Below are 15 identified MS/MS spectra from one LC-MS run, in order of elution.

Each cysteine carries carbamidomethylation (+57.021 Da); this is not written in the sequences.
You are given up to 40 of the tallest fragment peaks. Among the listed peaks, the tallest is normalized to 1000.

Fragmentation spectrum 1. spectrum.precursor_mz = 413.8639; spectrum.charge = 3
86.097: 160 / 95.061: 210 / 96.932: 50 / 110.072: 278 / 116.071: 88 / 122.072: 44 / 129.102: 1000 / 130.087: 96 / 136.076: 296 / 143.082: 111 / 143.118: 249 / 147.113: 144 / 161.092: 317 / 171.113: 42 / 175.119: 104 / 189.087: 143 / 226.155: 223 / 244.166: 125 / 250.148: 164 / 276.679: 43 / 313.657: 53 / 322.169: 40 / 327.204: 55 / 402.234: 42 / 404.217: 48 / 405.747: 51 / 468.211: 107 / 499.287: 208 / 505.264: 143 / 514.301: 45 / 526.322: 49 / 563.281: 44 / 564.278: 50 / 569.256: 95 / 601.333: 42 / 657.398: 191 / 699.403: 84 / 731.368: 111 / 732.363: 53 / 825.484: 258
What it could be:
#1 KQHNYTSSM[+15.9949]K: strong
Marked peaks: 147.113 is y1 +K; 468.211 is y4 +SSM[+15.9949]; 569.256 is y5 +T; 129.102 is y1-H2O; 130.087 is y1-NH3; 404.217 is y4-CH4SO; 505.264 is y5-CH4SO; 110.072 is imm(H); 136.076 is imm(Y)

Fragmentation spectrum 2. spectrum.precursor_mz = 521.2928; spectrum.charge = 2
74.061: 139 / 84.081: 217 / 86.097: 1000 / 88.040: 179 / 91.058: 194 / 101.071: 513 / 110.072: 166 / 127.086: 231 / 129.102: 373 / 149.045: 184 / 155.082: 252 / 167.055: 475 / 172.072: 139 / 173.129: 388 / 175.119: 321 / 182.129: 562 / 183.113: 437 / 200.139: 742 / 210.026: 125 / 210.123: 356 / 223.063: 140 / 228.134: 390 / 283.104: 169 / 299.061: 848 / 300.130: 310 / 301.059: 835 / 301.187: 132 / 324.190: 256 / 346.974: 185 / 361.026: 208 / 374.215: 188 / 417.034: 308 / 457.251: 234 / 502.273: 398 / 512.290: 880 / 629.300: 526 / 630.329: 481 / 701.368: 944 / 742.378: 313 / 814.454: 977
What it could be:
#1 QVIAQQAQR: very strong
Marked peaks: 175.119 is y1 +R; 374.215 is y3 +AQ; 502.273 is y4 +Q; 630.329 is y5 +Q; 701.368 is y6 +A; 814.454 is y7 +I; 228.134 is b2 +QV; 210.123 is b2-H2O; 324.190 is b3-NH3; 101.071 is a1; 200.139 is a2; 512.290 is precursor-H2O++; 86.097 is imm(L/I)

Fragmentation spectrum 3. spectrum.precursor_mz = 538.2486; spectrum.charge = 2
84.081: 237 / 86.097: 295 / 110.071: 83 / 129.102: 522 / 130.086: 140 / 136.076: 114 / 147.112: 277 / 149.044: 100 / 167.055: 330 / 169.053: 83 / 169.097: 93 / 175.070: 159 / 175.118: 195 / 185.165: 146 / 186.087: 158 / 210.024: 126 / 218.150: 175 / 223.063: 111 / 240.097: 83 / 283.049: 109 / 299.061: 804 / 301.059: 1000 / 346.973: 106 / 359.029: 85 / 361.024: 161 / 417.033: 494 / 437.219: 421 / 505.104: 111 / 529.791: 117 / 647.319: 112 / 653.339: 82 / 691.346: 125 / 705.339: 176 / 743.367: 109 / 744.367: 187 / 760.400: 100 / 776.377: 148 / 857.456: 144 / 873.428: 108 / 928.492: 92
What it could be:
#1 DSPANSDLEK: strong
Marked peaks: 147.112 is y1 +K; 705.339 is y6; 776.377 is y7 +A; 873.428 is y8 +P; 437.219 is y8++; 129.102 is y1-H2O; 130.086 is y1-NH3; 175.070 is a2; 84.081 is imm(K-NH3); 86.097 is imm(L/I)

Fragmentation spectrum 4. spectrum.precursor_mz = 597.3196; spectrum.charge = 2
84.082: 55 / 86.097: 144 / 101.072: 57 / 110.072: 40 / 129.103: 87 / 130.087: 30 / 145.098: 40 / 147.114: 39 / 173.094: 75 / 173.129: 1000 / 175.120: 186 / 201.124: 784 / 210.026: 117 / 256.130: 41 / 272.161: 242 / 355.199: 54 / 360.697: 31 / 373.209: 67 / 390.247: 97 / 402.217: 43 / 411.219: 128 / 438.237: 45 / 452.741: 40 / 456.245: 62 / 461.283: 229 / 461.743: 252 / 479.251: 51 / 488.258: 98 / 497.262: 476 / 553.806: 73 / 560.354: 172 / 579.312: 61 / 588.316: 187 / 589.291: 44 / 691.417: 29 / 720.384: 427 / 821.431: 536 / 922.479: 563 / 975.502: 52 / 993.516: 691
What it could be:
#1 SLATTCVASKR: very strong
Marked peaks: 175.120 is y1 +R; 390.247 is y3 +SK; 461.283 is y4 +A; 560.354 is y5 +V; 720.384 is y6 +C; 360.697 is y6++; 821.431 is y7 +T; 411.219 is y7++; 922.479 is y8 +T; 461.743 is y8++; 993.516 is y9 +A; 497.262 is y9++; 553.806 is y10++ +L; 201.124 is b2 +SL; 272.161 is b3 +A; 373.209 is b4 +T; 402.217 is y7-H2O++; 452.741 is y8-H2O++; 975.502 is y9-H2O; 488.258 is y9-H2O++; 355.199 is b4-H2O; 456.245 is b5-H2O; 173.129 is a2; 588.316 is precursor-H2O++; 145.098 is internal AT-CO; 173.094 is internal AT; 84.082 is imm(K-NH3); 86.097 is imm(L/I)

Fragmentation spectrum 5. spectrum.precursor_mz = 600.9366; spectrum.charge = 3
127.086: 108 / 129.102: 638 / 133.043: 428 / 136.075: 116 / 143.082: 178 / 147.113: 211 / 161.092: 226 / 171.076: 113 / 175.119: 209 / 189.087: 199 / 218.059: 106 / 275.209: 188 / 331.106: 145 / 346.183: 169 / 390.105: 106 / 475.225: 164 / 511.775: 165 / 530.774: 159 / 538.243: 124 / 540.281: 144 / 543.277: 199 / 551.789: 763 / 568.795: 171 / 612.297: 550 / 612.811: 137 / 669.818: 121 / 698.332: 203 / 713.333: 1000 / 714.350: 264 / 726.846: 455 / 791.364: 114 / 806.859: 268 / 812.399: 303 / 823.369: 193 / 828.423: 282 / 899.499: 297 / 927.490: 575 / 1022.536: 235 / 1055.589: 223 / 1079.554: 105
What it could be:
#1 STCGGDSGGPLVTHEGNR: very strong
Marked peaks: 175.119 is y1 +R; 346.183 is y3 +GN; 475.225 is y4 +E; 713.333 is y6 +TH; 812.399 is y7 +V; 1022.536 is y9 +PL; 511.775 is y9++; 1079.554 is y10 +G; 540.281 is y10++; 568.795 is y11++ +G; 669.818 is y13++ +DS; 698.332 is y14++ +G; 726.846 is y15++ +G; 806.859 is y16++ +C; 538.243 is y16+++; 189.087 is b2 +ST; 171.076 is b2-H2O; 331.106 is b3-H2O; 161.092 is a2; 218.059 is internal CG; 390.105 is internal CGGD; 133.043 is imm(C(cam))

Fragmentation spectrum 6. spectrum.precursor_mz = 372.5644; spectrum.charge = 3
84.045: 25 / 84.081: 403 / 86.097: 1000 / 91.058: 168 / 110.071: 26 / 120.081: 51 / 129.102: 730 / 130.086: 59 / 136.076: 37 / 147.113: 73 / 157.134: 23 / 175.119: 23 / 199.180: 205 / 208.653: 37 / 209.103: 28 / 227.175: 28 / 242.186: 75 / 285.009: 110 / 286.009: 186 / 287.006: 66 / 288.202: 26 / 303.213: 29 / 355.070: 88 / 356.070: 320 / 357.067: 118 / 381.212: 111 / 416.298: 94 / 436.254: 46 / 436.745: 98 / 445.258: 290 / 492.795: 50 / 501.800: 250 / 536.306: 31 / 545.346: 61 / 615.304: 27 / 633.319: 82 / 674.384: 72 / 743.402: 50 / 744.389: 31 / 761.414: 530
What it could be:
#1 LLKSEEIRK: very strong
Marked peaks: 147.113 is y1 +K; 303.213 is y2 +R; 416.298 is y3 +I; 208.653 is y3++; 545.346 is y4 +E; 674.384 is y5 +E; 761.414 is y6 +S; 381.212 is y6++; 445.258 is y7++ +K; 501.800 is y8++ +L; 227.175 is b2 +LL; 129.102 is y1-H2O; 130.086 is y1-NH3; 743.402 is y6-H2O; 744.389 is y6-NH3; 436.254 is y7-H2O++; 436.745 is y7-NH3++; 492.795 is y8-H2O++; 199.180 is a2; 242.186 is internal LK; 84.045 is imm(E-H2O); 84.081 is imm(K-NH3); 86.097 is imm(L/I)

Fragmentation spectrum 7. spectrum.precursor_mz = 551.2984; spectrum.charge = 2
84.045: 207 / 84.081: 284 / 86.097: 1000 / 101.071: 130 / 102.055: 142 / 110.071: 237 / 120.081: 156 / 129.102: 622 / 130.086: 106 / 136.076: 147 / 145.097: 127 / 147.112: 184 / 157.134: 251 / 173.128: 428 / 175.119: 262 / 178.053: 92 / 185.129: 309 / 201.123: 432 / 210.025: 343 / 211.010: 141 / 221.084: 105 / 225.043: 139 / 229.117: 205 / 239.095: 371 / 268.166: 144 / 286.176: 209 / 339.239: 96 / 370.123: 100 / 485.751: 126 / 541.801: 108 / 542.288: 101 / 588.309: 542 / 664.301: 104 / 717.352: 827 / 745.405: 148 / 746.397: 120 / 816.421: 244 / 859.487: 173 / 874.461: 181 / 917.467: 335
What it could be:
#1 LATVEGEINR: very strong
Marked peaks: 175.119 is y1 +R; 588.309 is y5; 717.352 is y6 +E; 816.421 is y7 +V; 917.467 is y8 +T; 185.129 is b2 +LA; 286.176 is b3 +T; 485.751 is y9-H2O++; 268.166 is b3-H2O; 157.134 is a2; 542.288 is precursor-H2O++; 173.128 is internal TV-CO; 201.123 is internal TV; 229.117 is internal VE; 84.045 is imm(E-H2O); 86.097 is imm(L/I); 102.055 is imm(E)

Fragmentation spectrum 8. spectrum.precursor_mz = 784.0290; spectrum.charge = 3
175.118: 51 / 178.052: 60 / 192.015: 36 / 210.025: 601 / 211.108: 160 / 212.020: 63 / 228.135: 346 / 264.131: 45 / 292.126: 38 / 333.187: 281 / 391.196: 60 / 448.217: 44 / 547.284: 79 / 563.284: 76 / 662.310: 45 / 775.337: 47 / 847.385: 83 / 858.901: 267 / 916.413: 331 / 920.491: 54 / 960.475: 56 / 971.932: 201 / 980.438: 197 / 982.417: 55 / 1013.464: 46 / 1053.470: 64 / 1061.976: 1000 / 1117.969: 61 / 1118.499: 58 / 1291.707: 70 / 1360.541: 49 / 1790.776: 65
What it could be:
#1 VQYQDNNQERDLGQDVDTGR: very strong
Marked peaks: 175.118 is y1 +R; 333.187 is y3 +TG; 448.217 is y4 +D; 547.284 is y5 +V; 662.310 is y6 +D; 847.385 is y8 +GQ; 960.475 is y9 +L; 858.901 is y15++; 916.413 is y16++ +D; 980.438 is y17++ +Q; 1061.976 is y18++ +Y; 228.135 is b2 +VQ; 391.196 is b3 +Y; 971.932 is y17-NH3++; 1053.470 is y18-NH3++; 211.108 is b2-NH3

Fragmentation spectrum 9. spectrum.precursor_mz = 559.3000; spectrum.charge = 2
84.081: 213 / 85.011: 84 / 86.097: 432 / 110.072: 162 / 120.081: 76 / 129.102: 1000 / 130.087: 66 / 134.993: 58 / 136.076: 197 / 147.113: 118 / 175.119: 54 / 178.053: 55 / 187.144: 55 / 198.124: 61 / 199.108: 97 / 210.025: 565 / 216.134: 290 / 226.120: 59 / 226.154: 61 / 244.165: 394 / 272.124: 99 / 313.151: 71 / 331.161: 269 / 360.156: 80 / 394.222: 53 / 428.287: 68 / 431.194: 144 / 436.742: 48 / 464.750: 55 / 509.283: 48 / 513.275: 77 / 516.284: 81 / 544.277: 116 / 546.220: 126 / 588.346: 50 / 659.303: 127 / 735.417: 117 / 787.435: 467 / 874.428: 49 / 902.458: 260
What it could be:
#1 SKDPFDALPK: very strong
Marked peaks: 147.113 is y1 +K; 244.165 is y2 +P; 428.287 is y4 +AL; 787.435 is y7 +PFD; 394.222 is y7++; 902.458 is y8 +D; 216.134 is b2 +SK; 331.161 is b3 +D; 874.428 is b8; 129.102 is y1-H2O; 130.087 is y1-NH3; 226.154 is y2-H2O; 198.124 is b2-H2O; 199.108 is b2-NH3; 313.151 is b3-H2O; 360.156 is internal DPF; 431.194 is internal PFDA; 544.277 is internal PFDAL; 84.081 is imm(K-NH3); 86.097 is imm(L/I); 120.081 is imm(F)

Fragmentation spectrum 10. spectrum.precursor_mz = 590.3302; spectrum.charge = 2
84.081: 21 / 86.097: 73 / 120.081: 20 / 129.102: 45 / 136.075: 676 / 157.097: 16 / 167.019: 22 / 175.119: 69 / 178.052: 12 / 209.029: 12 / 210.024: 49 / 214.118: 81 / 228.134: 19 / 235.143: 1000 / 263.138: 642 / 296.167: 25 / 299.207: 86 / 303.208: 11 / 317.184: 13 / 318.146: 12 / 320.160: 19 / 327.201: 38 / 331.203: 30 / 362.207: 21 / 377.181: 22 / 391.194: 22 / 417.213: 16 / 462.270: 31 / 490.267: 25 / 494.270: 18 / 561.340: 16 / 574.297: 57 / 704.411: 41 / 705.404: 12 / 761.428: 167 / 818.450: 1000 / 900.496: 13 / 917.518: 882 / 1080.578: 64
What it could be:
#1 VYVGGLPYGVR: very strong
Marked peaks: 175.119 is y1 +R; 494.270 is y4 +YGV; 296.167 is y5++ +P; 704.411 is y6 +L; 761.428 is y7 +G; 818.450 is y8 +G; 917.518 is y9 +V; 1080.578 is y10 +Y; 263.138 is b2 +VY; 362.207 is b3 +V; 574.297 is y5-NH3; 900.496 is y9-NH3; 235.143 is a2; 129.102 is internal VG-CO; 157.097 is internal VG; 214.118 is internal VGG; 228.134 is internal GGL; 318.146 is internal PYG; 320.160 is internal YVG; 327.201 is internal VGGL; 377.181 is internal YVGG; 417.213 is internal PYGV; 86.097 is imm(L/I); 136.075 is imm(Y)

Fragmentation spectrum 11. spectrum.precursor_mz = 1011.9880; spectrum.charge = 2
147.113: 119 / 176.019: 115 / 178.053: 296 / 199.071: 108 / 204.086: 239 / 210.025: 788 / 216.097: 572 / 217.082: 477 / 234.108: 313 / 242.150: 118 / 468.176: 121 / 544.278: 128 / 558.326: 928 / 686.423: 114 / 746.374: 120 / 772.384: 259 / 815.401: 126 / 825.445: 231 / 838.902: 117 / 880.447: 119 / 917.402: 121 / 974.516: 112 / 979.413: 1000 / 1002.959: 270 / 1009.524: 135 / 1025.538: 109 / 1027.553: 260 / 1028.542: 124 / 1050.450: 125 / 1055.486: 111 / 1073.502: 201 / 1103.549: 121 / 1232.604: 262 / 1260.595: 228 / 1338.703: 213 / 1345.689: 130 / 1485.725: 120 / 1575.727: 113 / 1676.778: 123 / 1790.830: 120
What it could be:
#1 TSSQSIIKEEELDDTLQS: strong
Marked peaks: 234.108 is y2 +QS; 974.516 is b9; 1103.549 is b10 +E; 1232.604 is b11 +E; 1345.689 is b12 +L; 1575.727 is b14 +DD; 1676.778 is b15 +T; 838.902 is b15++; 216.097 is y2-H2O; 217.082 is y2-NH3

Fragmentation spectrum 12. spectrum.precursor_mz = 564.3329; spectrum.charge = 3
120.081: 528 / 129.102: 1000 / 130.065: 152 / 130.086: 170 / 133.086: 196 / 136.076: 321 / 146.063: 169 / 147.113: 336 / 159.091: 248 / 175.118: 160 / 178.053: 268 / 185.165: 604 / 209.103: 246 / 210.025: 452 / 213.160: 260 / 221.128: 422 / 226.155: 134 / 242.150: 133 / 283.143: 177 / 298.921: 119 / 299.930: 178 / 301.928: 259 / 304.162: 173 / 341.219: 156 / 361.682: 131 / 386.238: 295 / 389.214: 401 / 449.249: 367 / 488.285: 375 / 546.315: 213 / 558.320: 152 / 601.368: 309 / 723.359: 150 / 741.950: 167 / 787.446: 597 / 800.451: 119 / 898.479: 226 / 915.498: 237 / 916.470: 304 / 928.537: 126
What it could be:
#1 AHSIQIIKVDSIPAAK: strong
Marked peaks: 147.113 is y1 +K; 386.238 is y4 +PAA; 800.451 is y8; 928.537 is y9 +K; 741.950 is y14++; 209.103 is b2 +AH; 129.102 is y1-H2O; 130.086 is y1-NH3
Likely co-fragmented peptide: VLQWLVNQK (2+), giving 213.160 is b2; 341.219 is b3; 389.214 is y3; 488.285 is y4; 601.368 is y5; 787.446 is y6; 915.498 is y7

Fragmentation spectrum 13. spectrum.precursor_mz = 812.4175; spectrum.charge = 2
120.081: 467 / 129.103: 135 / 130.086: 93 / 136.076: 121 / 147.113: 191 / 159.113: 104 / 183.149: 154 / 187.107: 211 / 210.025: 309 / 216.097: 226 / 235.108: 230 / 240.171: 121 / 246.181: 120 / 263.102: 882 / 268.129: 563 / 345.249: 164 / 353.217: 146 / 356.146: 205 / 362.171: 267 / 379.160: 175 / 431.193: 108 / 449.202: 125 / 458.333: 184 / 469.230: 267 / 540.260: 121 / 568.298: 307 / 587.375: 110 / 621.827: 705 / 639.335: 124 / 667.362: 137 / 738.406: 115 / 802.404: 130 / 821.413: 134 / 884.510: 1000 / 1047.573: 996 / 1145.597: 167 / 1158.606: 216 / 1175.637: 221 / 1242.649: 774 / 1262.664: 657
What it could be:
#1 FDVSQYAPEEIVVK: very strong
Marked peaks: 147.113 is y1 +K; 246.181 is y2 +V; 345.249 is y3 +V; 458.333 is y4 +I; 587.375 is y5 +E; 884.510 is y8 +APE; 1047.573 is y9 +Y; 1175.637 is y10 +Q; 1262.664 is y11 +S; 263.102 is b2 +FD; 362.171 is b3 +V; 449.202 is b4 +S; 129.103 is y1-H2O; 130.086 is y1-NH3; 1158.606 is y10-NH3; 431.193 is b4-H2O; 235.108 is a2; 159.113 is internal VS-CO; 187.107 is internal VS; 216.097 is internal SQ; 356.146 is internal PEE; 379.160 is internal SQY; 469.230 is internal PEEI; 568.298 is internal PEEIV; 667.362 is internal PEEIVV; 120.081 is imm(F); 136.076 is imm(Y)

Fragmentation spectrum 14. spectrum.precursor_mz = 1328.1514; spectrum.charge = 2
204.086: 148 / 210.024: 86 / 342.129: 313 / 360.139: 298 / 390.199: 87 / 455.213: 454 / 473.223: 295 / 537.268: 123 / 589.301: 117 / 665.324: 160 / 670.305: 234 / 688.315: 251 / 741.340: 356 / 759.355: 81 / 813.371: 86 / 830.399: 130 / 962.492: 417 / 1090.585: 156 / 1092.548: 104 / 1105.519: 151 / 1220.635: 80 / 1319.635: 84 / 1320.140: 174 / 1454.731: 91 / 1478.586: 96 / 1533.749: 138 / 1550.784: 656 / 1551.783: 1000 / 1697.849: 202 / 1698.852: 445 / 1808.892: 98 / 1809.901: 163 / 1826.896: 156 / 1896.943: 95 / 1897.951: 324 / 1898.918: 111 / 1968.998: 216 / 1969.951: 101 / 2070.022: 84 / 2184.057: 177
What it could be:
#1 [+42.0106]-SETINTAAQFPSFEKPTVQFNEK: very strong
Marked peaks: 390.199 is y3 +NEK; 537.268 is y4 +F; 665.324 is y5 +Q; 962.492 is y8 +PTV; 1090.585 is y9 +K; 1550.784 is y13; 1697.849 is y14 +F; 1896.943 is y16 +AQ; 360.139 is b3 +[+42.0106]-SET; 473.223 is b4 +I; 688.315 is b6 +NT; 759.355 is b7 +A; 830.399 is b8 +A; 1105.519 is b10 +QF; 1533.749 is y13-NH3; 1808.892 is y15-NH3; 342.129 is b3-H2O; 455.213 is b4-H2O; 670.305 is b6-H2O; 741.340 is b7-H2O; 813.371 is b8-NH3; 1319.635 is precursor-NH3++; 589.301 is internal PSFEK; 1320.140 is precursor-NH3++ isotope; 1551.783 is y13 isotope; 1809.901 is y15-NH3 isotope

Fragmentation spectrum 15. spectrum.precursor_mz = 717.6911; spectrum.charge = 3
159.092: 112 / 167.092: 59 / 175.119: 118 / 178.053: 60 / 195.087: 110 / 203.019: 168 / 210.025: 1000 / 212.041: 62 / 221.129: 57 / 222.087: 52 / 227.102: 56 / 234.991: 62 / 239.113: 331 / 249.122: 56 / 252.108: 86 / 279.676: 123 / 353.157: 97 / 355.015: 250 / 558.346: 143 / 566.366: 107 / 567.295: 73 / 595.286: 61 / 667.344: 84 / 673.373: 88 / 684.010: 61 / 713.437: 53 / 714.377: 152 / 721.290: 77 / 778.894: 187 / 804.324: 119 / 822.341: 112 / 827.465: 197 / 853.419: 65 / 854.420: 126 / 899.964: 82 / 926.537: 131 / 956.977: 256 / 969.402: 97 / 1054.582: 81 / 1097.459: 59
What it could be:
#1 NHPADGETFQQVLFSSFVK: strong
Marked peaks: 714.377 is y6; 827.465 is y7 +L; 926.537 is y8 +V; 1054.582 is y9 +Q; 252.108 is b2 +NH; 721.290 is b7; 822.341 is b8 +T; 969.402 is b9 +F; 1097.459 is b10 +Q; 804.324 is b8-H2O

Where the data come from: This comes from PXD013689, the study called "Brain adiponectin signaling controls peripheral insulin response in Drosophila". The sample comes from Drosophila melanogaster. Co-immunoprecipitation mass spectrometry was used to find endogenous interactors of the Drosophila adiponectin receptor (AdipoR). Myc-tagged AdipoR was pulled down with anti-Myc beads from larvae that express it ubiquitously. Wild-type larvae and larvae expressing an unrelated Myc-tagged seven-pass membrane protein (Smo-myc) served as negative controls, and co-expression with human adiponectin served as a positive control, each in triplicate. Sample details: material: whole larvae lysate; extract: anti-Myc immunoprecipitation. Digestion protease: trypsin. Acquisition instrument: Q Exactive.